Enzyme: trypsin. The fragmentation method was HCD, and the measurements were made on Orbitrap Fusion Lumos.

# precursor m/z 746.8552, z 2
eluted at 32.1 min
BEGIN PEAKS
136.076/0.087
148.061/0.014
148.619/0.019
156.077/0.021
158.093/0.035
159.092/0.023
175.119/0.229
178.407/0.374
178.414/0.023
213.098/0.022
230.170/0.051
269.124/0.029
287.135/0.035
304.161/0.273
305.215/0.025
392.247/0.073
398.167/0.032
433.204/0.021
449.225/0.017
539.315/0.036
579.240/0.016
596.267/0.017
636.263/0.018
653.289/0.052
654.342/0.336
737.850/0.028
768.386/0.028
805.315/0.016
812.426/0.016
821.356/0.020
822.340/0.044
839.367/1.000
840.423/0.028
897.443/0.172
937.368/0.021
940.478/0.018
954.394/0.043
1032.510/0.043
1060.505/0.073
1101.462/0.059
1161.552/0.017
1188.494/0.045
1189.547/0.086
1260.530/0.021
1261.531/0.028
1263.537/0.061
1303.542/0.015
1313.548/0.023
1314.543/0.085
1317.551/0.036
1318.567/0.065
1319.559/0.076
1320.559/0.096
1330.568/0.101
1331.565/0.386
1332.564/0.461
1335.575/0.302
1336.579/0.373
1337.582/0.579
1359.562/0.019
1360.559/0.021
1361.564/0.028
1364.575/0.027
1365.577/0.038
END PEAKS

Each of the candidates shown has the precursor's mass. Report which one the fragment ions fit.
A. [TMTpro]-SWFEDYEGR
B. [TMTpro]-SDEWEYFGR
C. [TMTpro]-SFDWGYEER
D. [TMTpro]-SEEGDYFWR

The answer is C.

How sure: 99%
Fragment matches:
- 136.08: imm(Y)
- 158.09: y(1)-NH3
- 159.09: imm(W)
- 175.12: y(1)
- 287.14: y(2)-NH3
- 304.16: y(2)
- 305.22: tag ion
- 392.25: b(1)
- 433.20: y(3)
- 539.32: b(2)
- 579.24: y(4)-NH3
- 596.27: y(4)
- 636.26: y(5)-NH3
- 653.29: y(5)
- 654.34: b(3)
- 737.85: prec-H2O 2+
- 812.43: a(4)
- 821.36: y(6)-H2O
- 822.34: y(6)-NH3
- 839.37: y(6)
- 840.42: b(4)
- 897.44: b(5)
- 937.37: y(7)-NH3
- 954.39: y(7)
- 1032.51: a(6)
- 1060.51: b(6)
- 1101.46: y(8)
- 1161.55: a(7)
- 1189.55: b(7)